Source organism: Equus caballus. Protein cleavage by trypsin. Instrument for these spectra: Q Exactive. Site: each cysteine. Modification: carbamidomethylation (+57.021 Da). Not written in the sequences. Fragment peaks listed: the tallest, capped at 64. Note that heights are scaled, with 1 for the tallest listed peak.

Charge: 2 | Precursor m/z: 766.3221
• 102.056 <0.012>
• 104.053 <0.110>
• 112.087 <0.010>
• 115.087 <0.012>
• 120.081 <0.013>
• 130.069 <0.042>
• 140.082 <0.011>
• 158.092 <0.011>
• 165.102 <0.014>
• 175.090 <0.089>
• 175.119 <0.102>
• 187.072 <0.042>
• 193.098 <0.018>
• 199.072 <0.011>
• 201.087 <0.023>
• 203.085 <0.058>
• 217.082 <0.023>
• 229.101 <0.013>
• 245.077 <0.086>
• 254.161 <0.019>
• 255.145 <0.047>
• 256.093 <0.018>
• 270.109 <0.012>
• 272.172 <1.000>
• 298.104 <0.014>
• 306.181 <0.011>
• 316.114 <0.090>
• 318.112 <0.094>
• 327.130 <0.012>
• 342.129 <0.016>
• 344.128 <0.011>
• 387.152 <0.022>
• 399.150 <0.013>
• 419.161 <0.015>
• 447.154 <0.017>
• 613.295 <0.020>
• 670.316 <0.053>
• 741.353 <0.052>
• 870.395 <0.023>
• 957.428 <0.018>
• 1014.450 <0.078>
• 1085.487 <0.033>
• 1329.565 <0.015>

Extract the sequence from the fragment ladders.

Charge 2+ and m/z 766.3221 put the neutral mass of the precursor at 1530.630 Da.

y series (read from the C-terminus; start 19.018, water plus a proton):
y1 175.119: +156.101 = R
y2 272.172: +97.053 = P
y? 613.295: +341.123 = unidentified residues
y? 670.316: +57.021 = G
y? 741.353: +71.037 = A
y? 870.395: +129.042 = E
y? 957.428: +87.033 = S
y? 1014.450: +57.022 = G
y? 1085.487: +71.037 = A
y? 1329.565: +244.078 = a gap that could be D + E, or M(+15.99) + P
Delta (MH+ - last y): 202.07 = a gap that could be A + M, or D + S

Reading from the N-terminal end, the b series starts at a proton (1.007):
b2 203.085: +202.078 = a gap that could be A + M, or D + S, or T + T
b3 318.112: +115.027 = D
b4 447.154: +129.042 = E

Putting the steps together: [202.078]DEAGSEAG[341.123]PR. This is not a full sequence.

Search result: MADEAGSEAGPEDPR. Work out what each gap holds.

Gap 202.078 -> MA (202.078)
Gap 341.123 -> PED (341.122)
Whole peptide: calculated 1530.626 Da, measured 1530.630.

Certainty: confident, 99%
Peak identities: [(272.172, "y2"), (104.053, "imm. M"), (175.119, "y1"), (318.112, "b3"), (316.114, "internal ADE"), (175.090, "a2"), (245.077, "internal DE"), (1014.450, "y10"), (203.085, "b2"), (670.316, "y6"), (741.353, "y7"), (255.145, "y2-NH3"), (187.072, "internal AD"), (1085.487, "y11"), (217.082, "internal SE"), (201.087, "internal EA"), (870.395, "y8"), (387.152, "internal ADEA"), (613.295, "y5"), (254.161, "y2-H2O"), (957.428, "y9"), (447.154, "b4"), (342.129, "internal PED"), (419.161, "a4"), (1329.565, "y13"), (298.104, "internal ADE-H2O"), (399.150, "internal GPED"), (102.056, "imm. E"), (158.092, "y1-NH3"), (199.072, "internal SE-H2O"), (112.087, "imm. R-NH3")]